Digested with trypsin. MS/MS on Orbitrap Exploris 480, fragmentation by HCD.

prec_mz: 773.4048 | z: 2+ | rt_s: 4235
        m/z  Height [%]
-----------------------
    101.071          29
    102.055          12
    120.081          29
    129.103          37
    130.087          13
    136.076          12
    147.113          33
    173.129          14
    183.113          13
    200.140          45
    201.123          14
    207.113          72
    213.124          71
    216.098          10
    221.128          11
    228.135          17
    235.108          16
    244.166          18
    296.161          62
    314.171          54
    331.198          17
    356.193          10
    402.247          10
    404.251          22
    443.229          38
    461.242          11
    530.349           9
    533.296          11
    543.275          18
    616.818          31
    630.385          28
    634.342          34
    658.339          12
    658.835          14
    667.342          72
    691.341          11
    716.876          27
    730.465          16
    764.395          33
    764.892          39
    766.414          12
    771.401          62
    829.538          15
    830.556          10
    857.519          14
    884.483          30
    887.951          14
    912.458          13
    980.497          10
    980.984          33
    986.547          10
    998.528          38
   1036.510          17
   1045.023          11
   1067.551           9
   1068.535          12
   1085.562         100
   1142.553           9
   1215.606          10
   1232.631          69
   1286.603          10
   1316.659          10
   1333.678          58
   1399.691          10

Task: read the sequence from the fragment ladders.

For the precursor at m/z 773.4048 in charge state 2+, the neutral mass is 1544.795 Da.

The y ladder begins at 19.018 (water plus a proton) and is read from the C-terminus:
y1 147.113: +128.095 = K
y ion 404.251: +257.138 = possibly E + K, or R + T
y ion 533.296: +129.045 = E
y ion 634.342: +101.046 = T
y ion 771.401: +137.059 = H
y ion 884.483: +113.082 = L/I
y ion 998.528: +114.045 = N
y ion 1085.562: +87.034 = S
y ion 1232.631: +147.069 = F
y ion 1333.678: +101.047 = T
Spacing between the final y ion and MH+: 212.12 = a gap, not read here

b ladder, starting at 1.007 for a proton, read from the N-terminus:
b ion 213.124: +212.117 = a gap, not read here
b ion 314.171: +101.047 = T
b ion 461.242: +147.071 = F
b ion 912.458: +451.216 = a gap, not read here
b ion 1142.553: +230.095 = possibly E + T, or M + V
b ion 1286.603: +144.050 = possibly G + S
b ion 1399.691: +113.088 = L/I
The whole peptide (MH+ - H2O) lies 128.10 above the last b ion, matching K

Reading, N- to C-terminus: <212.117>TFSNLHTE<144.050>LK (unresolved stretches are given as masses). Any L could be I.

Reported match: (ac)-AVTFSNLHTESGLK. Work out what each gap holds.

212.117 = (ac)-AV (calculated 212.116)
144.050 = SG (calculated 144.053)
Total: 1544.783 Da calculated, 1544.795 Da from the precursor.

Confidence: 99%
Annotation: 102.06 immonium E | 120.08 immonium F | 129.10 y1-18 | 130.09 y1-17 | 147.11 y1 | 173.13 internal VT-28 | 183.11 internal VT-18 | 200.14 internal NL-28 | 201.12 internal VT | 207.11 internal FS-28 | 213.12 b2 | 228.14 internal NL | 235.11 internal FS | 296.16 b3-18 | 314.17 b3 | 404.25 y4 | 443.23 b4-18 | 461.24 b4 | 533.30 y5 | 616.82 y11^2 | 634.34 y6 | 658.34 y12-18^2 | 658.84 y12-17^2 | 667.34 y12^2 | 691.34 b13-18^2 | 716.88 y13^2 | 764.40 precursor-18^2 | 764.89 precursor-17^2 | 771.40 y7 | 884.48 y8 | 912.46 b8 | 998.53 y9 | 1067.55 y10-18 | 1068.54 y10-17 | 1085.56 y10 | 1142.55 b10 | 1215.61 y11-17 | 1232.63 y11 | 1286.60 b12 | 1316.66 y12-17 | 1333.68 y12 | 1399.69 b13